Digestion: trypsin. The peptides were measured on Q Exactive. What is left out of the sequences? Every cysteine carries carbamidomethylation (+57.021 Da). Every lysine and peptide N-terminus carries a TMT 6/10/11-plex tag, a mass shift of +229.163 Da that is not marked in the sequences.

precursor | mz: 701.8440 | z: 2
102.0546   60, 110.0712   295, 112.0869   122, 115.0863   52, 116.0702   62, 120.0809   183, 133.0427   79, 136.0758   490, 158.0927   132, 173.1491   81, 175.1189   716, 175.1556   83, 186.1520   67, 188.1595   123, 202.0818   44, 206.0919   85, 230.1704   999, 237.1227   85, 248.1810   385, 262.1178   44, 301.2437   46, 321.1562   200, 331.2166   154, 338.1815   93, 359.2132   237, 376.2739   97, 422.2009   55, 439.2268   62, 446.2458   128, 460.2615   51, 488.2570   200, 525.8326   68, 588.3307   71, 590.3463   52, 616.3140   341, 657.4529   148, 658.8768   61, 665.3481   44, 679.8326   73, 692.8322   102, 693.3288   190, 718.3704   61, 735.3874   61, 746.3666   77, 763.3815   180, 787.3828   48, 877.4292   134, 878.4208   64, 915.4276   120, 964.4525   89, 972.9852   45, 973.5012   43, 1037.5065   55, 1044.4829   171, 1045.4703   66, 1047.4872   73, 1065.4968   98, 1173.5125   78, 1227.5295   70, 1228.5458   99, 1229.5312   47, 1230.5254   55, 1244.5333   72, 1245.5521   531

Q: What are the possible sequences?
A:
1. EEQFNSTYR, probability 99%

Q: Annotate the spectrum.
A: {"imm. E": 102.05, "imm. R-NH3": 112.09, "imm. F": 120.08, "imm. Y": 136.08, "y1-NH3": 158.09, "y1": 175.12, "int(NS)": 202.08, "cleaved tag": 230.17, "int(FN)": 262.12, "y2-NH3": 321.16, "a1": 331.22, "y2": 338.18, "b1": 359.21, "y3-NH3": 422.20, "y3": 439.23, "a2": 460.26, "b2": 488.26, "a3": 588.33, "b3": 616.31, "precursor-H2O++": 692.83, "precursor-NH3++": 693.33, "a4": 735.39, "b4-NH3": 746.37, "b4": 763.38, "y6": 787.38, "b5": 877.43, "y7": 915.43, "b6": 964.45, "a7": 1037.51, "y8": 1044.48, "b7-H2O": 1047.49, "b7": 1065.50, "b8": 1228.55}

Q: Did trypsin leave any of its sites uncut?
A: It has none.

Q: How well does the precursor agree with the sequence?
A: Since the calculated m/z is 701.8437, the error works out to +0.5 ppm.

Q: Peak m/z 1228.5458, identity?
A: m/z 1228.5458 = b8; the first 8 residues (EEQFNSTY), charge 1+.

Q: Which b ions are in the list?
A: b1, b2, b3, b4, b5, b6, b7 and b8.